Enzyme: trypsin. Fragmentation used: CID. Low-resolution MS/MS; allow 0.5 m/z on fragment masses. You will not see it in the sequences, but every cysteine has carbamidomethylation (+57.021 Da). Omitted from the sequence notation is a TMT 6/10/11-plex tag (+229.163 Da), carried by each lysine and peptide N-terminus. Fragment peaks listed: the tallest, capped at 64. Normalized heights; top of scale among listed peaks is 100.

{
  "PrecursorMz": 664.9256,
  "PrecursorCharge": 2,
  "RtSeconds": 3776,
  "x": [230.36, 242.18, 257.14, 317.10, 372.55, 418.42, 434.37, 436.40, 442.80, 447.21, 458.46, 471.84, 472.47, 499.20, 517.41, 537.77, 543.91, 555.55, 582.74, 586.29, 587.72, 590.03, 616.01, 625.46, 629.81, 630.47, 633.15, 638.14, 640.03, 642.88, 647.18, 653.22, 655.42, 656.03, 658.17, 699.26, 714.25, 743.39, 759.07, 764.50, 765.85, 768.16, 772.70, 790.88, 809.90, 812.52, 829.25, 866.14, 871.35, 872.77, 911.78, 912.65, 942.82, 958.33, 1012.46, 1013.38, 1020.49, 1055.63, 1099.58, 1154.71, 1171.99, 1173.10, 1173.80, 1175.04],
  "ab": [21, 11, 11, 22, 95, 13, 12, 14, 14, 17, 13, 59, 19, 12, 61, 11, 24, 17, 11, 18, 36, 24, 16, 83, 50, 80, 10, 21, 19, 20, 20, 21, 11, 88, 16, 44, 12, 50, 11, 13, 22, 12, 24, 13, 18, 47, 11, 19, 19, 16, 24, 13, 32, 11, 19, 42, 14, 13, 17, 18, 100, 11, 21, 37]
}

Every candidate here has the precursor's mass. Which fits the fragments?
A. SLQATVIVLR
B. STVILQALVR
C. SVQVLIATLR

Candidate B: STVILQALVR. Totals of matched b and y ions: 6 for A, 15 for B and 4 for C.

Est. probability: 0.99
Annotated peaks:
mz,ion
257.14,y2-NH3
317.10,b1
418.42,b2
458.46,y4
499.20,b3-H2O
517.41,b3
586.29,y5
630.47,b4
656.03,prec-H2O^2+
699.26,y6
743.39,b5
812.52,y7
911.78,y8
912.65,y8 M+1
942.82,b7
1055.63,b8
1154.71,b9